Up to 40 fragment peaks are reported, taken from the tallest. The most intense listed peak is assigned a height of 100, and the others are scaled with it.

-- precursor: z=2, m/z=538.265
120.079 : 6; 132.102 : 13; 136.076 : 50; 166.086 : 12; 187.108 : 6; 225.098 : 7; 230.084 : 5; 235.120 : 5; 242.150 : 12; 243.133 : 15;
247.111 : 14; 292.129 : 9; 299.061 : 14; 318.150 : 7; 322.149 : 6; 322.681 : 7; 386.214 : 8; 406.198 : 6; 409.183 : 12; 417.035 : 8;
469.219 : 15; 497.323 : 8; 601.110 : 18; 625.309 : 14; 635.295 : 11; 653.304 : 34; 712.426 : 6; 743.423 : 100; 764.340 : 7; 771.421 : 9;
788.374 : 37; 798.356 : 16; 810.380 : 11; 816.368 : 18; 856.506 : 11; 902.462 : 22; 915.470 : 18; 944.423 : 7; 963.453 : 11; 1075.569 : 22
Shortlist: {"SPHSPFYQL": "99%"}
Modifications: none
Formula: C51H70N12O14
Calculated monoisotopic mass: 1074.5134 Da
Explained intensity: 45%
Bonds covered: 5 of 8
From protein: Histone-lysine N-methyltransferase, H3 lysine-79 specific (DOT1L, Q8TEK3)
Taxon: Homo sapiens
Stretches of unproven order: S1-H3, P5-F6
Fragment assignments:
imm(F) 120.079
y1 132.102
imm(Y) 136.076
y2-18 242.150
y2-17 243.133
b6-18(2+) 318.150
b3 322.149
y3-17 406.198
b4 409.183
int. HSPF 469.219
a6 625.309
b6-18 635.295
b6 653.304
a7 788.374
b7-18 798.356
b7 816.368
b8 944.423

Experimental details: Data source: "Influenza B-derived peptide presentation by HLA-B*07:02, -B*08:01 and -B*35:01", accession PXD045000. Sample origin: Homo sapiens. Sample conditions: strain: C1R.B*07:02; material: B-lymphoblastoid cells; genotype: transfected with HLA-B*07:02; treatment: uninfected; extract: HLA class I peptides immunopurified with W6/32 antibody; fraction: pool 2. Data were acquired on peptides that had not been treated with a protease. MS instrument: Q Exactive.